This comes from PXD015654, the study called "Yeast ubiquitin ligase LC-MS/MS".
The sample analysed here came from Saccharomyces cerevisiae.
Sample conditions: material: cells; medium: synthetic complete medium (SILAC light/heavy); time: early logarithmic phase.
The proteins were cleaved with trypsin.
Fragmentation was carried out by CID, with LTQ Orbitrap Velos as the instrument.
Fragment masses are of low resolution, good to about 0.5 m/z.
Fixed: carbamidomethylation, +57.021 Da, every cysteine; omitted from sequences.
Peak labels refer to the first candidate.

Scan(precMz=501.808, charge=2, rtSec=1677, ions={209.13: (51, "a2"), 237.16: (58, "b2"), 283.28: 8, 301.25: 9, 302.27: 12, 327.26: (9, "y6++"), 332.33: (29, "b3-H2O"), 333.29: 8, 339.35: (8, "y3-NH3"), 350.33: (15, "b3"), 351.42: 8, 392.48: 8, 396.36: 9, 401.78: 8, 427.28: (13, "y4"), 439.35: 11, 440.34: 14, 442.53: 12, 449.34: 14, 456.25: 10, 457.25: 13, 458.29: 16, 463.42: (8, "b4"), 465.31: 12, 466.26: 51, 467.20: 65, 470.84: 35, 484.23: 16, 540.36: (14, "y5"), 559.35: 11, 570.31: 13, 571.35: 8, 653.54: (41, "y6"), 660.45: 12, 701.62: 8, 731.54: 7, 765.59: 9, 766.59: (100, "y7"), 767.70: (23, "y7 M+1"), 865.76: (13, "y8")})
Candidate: HVILLANGR[+10.0083] - 0.99
PTMs: a heavy SILAC label on R9
Chemical formula: C38[13C]6H77N11[15N]4O11
Explained intensity: 48%
Taxon: Saccharomyces cerevisiae
Neutral mass: 1001.601 Da
Residues the ladder does not order: A6-R9